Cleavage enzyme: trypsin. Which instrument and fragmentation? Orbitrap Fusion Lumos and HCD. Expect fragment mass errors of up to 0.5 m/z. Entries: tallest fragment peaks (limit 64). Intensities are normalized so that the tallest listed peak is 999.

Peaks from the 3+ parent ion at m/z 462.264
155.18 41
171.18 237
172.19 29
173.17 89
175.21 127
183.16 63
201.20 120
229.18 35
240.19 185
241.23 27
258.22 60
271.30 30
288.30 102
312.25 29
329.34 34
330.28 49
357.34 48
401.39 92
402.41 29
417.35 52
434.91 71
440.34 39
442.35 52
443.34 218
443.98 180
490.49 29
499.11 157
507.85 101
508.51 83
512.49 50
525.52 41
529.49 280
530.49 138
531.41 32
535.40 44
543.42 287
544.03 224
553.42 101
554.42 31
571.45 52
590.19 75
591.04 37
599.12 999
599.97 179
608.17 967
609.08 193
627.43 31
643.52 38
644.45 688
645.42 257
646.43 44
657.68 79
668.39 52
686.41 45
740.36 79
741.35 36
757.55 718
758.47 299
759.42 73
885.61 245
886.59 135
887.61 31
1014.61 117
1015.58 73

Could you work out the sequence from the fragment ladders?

The precursor's neutral mass is 1383.770 Da, given m/z 462.264 and charge 3+.

Take water plus a proton (19.018) as the start and read the y series from the C-terminus:
y1 175.21: +156.19 = R
y2 288.30: +113.09 = L/I
y3 401.39: +113.09 = L/I
y4 529.49: +128.10 = K/Q
y5 644.45: +114.96 = D
y6 757.55: +113.10 = L/I
y7 885.61: +128.06 = K/Q
y8 1014.61: +129.00 = E
How far from the last y ion to MH+? 370.17 = a gap of unknown composition

Together the steps give [370.17]E(K/Q)LD(K/Q)LLR, with each open stretch written as its mass. I and L are not distinguished.

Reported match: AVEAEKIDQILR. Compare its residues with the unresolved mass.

- AVEA: calculated 370.185, observed 370.17
Total: 1383.772 Da calculated, 1383.770 Da from the precursor.

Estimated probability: 99%
Explained peaks:
599.12	y10-H2O^2+
608.17	y10^2+
757.55	y6
644.45	y5
758.47	y6 iso1
543.42	y9^2+
529.49	y4
645.42	y5 iso1
885.61	y7
171.18	b2
443.34	y7^2+
499.11	y8-H2O^2+
886.59	y7 iso1
175.21	y1
201.20	y3^2+
1014.61	y8
288.30	y2
507.85	y8^2+
401.39	y3
657.68	y11^2+
1015.58	y8 iso1
512.49	y4-NH3
627.43	y5-NH3
271.30	y2-NH3
402.41	y3 iso1